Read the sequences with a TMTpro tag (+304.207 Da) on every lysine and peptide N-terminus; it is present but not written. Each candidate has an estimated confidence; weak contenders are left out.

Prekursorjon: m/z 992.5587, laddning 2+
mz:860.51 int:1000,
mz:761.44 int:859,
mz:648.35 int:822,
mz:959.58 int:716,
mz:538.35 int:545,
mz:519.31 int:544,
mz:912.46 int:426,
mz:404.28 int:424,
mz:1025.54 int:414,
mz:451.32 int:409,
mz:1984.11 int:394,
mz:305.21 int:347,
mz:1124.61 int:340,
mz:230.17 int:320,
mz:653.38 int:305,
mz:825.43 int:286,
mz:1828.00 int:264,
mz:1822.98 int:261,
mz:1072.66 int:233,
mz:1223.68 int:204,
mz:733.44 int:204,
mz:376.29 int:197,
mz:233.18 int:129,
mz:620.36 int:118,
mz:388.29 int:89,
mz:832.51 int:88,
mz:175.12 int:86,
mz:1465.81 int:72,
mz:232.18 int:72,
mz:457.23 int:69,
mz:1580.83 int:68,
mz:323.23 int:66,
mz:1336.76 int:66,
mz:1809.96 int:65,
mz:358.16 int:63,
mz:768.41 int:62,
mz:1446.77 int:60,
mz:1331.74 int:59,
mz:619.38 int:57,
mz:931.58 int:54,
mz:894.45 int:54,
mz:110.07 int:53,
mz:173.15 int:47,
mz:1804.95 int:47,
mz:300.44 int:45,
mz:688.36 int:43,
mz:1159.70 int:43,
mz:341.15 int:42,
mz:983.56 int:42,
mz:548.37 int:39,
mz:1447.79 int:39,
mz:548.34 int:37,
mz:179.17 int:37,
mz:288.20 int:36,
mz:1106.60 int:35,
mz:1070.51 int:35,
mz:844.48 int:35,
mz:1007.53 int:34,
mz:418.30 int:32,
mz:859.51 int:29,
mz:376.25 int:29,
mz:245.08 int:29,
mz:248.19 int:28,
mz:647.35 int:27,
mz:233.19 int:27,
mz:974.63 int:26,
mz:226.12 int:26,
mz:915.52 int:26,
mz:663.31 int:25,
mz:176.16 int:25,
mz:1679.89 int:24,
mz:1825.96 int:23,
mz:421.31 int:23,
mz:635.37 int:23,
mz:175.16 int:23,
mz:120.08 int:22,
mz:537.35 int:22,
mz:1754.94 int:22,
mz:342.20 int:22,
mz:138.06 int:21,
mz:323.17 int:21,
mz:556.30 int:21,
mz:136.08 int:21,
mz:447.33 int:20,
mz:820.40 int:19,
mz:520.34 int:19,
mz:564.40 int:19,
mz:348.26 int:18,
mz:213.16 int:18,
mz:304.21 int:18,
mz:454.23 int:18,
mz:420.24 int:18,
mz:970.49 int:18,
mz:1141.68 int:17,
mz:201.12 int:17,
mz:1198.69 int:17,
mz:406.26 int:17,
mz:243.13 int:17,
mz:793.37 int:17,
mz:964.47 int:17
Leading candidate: VDEIVVLSGDN[Deamidated]SK - 99%
Modified residues: deamidation on N11; Elemental formula: C74[13C]14H148N16[15N]4O30; Theoretical neutral mass: 1983.1021 Da; Intensity explained: 79%; Cleavages seen: 12 of 12; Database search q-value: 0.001; From protein: Flotillin-2 (FLOT2, Q14254); Residues: 378-390; Observed mass: 1983.103 Da; Residues the ladder does not order: none
Fragment annotation:
ion	m/z
int(LS)	201.12
int(IV)	213.16
int(EI)	243.13
int(DE)	245.08
whole tag	305.21
int(EIV)	342.20
int(DEI)	358.16
a1	376.29
b1	404.28
y1	451.32
int(DEIV)	457.23
b2	519.31
y2-H2O	520.34
y2	538.35
a3	620.36
y3-H2O	635.37
b3	648.35
y3	653.38
a4	733.44
b4	761.44
y4	768.41
y5	825.43
a5	832.51
b5	860.51
y6-H2O	894.45
y6	912.46
a6	931.58
b6	959.58
precursor-H2O(2+)	983.56
y7-H2O	1007.53
y7	1025.54
b7	1072.66
y8-H2O	1106.60
y8	1124.61
b8-H2O	1141.68
b8	1159.70
b9-H2O	1198.69
y9	1223.68
b10	1331.74
y10	1336.76
b11	1446.77
y11-H2O	1447.79
y11	1465.81
y12	1580.83
precursor	1984.11

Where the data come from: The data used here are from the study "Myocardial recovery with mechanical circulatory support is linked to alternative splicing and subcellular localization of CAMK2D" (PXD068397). The sample analysed here came from Homo sapiens. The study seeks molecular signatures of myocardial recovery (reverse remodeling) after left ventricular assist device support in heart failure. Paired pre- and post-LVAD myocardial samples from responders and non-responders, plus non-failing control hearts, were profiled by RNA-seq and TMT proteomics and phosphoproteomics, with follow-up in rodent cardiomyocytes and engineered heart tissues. Digestion: trypsin. Data acquired on Q Exactive HF-X. Fragments with a clear isotope pattern were recalculated as singly charged ions.